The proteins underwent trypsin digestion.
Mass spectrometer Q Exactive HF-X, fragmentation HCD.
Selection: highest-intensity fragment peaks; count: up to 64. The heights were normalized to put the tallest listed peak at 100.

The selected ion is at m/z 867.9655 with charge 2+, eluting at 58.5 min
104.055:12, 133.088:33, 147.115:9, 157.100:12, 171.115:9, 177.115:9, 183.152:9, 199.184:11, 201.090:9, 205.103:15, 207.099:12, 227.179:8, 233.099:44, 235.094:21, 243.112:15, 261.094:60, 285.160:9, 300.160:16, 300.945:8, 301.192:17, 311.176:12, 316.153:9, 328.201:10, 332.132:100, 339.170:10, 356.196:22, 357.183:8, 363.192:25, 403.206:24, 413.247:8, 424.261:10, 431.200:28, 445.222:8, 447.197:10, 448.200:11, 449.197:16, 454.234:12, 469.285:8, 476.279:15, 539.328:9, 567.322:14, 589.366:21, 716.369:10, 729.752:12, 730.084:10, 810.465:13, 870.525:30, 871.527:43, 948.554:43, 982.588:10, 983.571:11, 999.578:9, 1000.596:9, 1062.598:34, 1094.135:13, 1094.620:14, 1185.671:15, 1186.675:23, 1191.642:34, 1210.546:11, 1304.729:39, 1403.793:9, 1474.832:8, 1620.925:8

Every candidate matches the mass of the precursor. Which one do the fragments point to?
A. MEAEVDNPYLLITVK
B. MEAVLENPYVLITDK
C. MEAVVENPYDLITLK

Answer: B
b and y ions with a match: 5 for A, 13 for B and 7 for C.

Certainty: 99%
Fragment assignments:
104.055: immonium M
147.115: y1
171.115: AV internal
199.184: LI-CO internal
201.090: EA internal
227.179: LI internal
233.099: a2
261.094: b2
300.160: EAV internal
332.132: b3
339.170: LEN-H2O internal
357.183: LEN internal
363.192: y3
403.206: a4
413.247: EAVL internal
431.200: b4
454.234: LENP internal
476.279: y4
589.366: y5
948.554: y8
1062.598: y9
1191.642: y10
1304.729: y11
1403.793: y12
1474.832: y13